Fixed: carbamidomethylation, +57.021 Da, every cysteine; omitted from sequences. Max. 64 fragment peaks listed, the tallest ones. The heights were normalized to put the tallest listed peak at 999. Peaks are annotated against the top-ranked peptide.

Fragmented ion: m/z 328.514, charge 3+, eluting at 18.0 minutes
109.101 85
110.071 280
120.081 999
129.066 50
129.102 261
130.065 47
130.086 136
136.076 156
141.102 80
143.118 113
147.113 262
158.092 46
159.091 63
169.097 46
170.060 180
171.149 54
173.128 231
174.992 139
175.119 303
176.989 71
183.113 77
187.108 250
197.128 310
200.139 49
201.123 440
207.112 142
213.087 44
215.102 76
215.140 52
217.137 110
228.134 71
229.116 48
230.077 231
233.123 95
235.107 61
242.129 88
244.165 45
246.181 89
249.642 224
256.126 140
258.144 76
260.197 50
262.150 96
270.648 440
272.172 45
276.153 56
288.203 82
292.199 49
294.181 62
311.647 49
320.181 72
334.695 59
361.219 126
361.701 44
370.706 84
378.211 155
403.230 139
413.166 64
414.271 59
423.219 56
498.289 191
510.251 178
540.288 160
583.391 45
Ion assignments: 110.071 H immonium, 158.092 y1-NH3, 175.119 y1, 201.123 a2, 229.116 b2, 249.642 y4(2+), 258.144 int. LSG, 262.150 y2, 334.695 y6(2+), 361.219 y3, 378.211 y7(2+)
Putative IDs:
1. DLSGLHVSR: confident
Modified residues: none; Formula: C41H70N14O14; Residues the ladder does not order: D1-L2, G4-L5

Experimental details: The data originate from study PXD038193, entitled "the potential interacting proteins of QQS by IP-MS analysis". Sample organism: Arabidopsis thaliana. Sample details: material: anthers; time: flower stage 12-15; genotype: QQS overexpression (35S:QQS-GFP); extract: anti-GFP immunoprecipitation. The enzyme used for digestion was trypsin. Precursors were fragmented using HCD; instrument: LTQ.